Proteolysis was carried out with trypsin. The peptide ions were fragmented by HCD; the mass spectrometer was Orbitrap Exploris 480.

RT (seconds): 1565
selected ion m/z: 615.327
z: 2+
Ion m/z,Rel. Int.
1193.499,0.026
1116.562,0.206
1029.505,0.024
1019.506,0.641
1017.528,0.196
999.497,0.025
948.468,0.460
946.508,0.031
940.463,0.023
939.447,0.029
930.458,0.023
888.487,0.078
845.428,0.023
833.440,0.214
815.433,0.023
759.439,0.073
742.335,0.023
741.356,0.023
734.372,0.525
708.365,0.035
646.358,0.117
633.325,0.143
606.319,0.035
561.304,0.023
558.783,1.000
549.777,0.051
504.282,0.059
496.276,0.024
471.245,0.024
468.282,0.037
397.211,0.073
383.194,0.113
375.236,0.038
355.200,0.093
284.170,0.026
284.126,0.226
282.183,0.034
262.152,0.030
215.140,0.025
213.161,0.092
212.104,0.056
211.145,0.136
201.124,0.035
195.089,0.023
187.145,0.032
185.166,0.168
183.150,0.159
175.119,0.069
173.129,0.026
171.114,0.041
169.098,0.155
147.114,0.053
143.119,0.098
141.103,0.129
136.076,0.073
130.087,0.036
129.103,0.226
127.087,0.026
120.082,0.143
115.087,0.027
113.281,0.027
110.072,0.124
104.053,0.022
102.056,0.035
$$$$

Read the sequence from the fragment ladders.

The 2+ precursor at m/z 615.327 corresponds to a neutral mass of 1228.639 Da.

Series: y; read from: C-terminus; start: water plus a proton (19.018):
y1 175.119: +156.101 = R
y2 262.152: +87.033 = S
y3 375.236: +113.084 = L/I
y4 504.282: +129.046 = E
y5 633.325: +129.043 = E
y6 734.372: +101.047 = T
y7 833.440: +99.068 = V
y8 948.468: +115.028 = D
y9 1019.506: +71.038 = A
y10 1116.562: +97.056 = P
Subtracting the last y ion from MH+: 113.08 = L/I

Starting from a proton (1.007), the b series reads from the N-terminus:
b2 211.145: +210.138 = possibly L/I + P
b3 282.183: +71.038 = A
b4 397.211: +115.028 = D
b5 496.276: +99.065 = V

Peptide match LPADVTEELSR; calc. mass 1228.630 Da. The steps do not tell L from I, so the letters chosen there are not shown by the ladders.

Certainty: confident, 99%
Ions assigned: immonium E = 102.056, PA-CO internal = 141.103, PA internal = 169.098, VT-CO internal = 173.129, y1 = 175.119, a2 = 183.150, VT internal = 201.124, b2 = 211.145, y2 = 262.152, b3 = 282.183, PAD internal = 284.126, y3 = 375.236, PADV internal = 383.194, b4 = 397.211, a5 = 468.282, b5 = 496.276, y4 = 504.282, y10-H2O²⁺ = 549.777, y10²⁺ = 558.783, precursor-H2O²⁺ = 606.319, y5 = 633.325, b7-H2O = 708.365, y6 = 734.372, y7-H2O = 815.433, y7 = 833.440, y8-H2O = 930.458, y8 = 948.468, y9 = 1019.506, y10 = 1116.562